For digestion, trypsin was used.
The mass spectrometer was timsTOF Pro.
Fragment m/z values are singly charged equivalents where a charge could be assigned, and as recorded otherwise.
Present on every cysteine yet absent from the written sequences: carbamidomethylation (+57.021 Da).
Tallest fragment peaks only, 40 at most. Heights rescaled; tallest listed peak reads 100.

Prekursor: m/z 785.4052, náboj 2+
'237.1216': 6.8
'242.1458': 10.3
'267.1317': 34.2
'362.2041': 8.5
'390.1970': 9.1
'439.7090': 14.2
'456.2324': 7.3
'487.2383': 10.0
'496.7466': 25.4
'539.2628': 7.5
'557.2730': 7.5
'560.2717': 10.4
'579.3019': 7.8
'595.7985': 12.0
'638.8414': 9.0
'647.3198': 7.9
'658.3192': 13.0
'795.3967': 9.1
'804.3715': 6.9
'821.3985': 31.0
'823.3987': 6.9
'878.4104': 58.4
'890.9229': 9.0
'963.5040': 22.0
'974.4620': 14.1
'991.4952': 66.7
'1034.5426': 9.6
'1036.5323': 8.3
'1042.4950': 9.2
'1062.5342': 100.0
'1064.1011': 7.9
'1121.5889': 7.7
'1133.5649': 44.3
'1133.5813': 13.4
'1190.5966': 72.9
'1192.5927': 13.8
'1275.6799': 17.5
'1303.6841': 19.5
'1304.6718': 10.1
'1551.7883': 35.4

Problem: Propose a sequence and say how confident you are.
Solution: RANNTTYGLAAGLFT
Conf.: 99%

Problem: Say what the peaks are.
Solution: 267.1317 (y2) | 456.2324 (b4) | 557.2730 (b5) | 658.3192 (b6) | 821.3985 (b7) | 878.4104 (b8) | 439.7090 (b8++) | 991.4952 (b9) | 1062.5342 (b10) | 1133.5649 (b11) | 1190.5966 (b12) | 595.7985 (b12++) | 1303.6841 (b13) | 362.2041 (y3-H2O) | 539.2628 (b5-H2O) | 804.3715 (b7-NH3) | 974.4620 (b9-NH3) | 487.2383 (b9-H2O++) | 963.5040 (a9) | 1034.5426 (a10) | 1275.6799 (a13)

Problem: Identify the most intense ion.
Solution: What appears at m/z 1062.5342 is b10, namely the first 10 residues (RANNTTYGLA), charge 1+.

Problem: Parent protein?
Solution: Aldehyde dehydrogenase 1A1 (Aldh1a1, P24549), residues 420 to 434.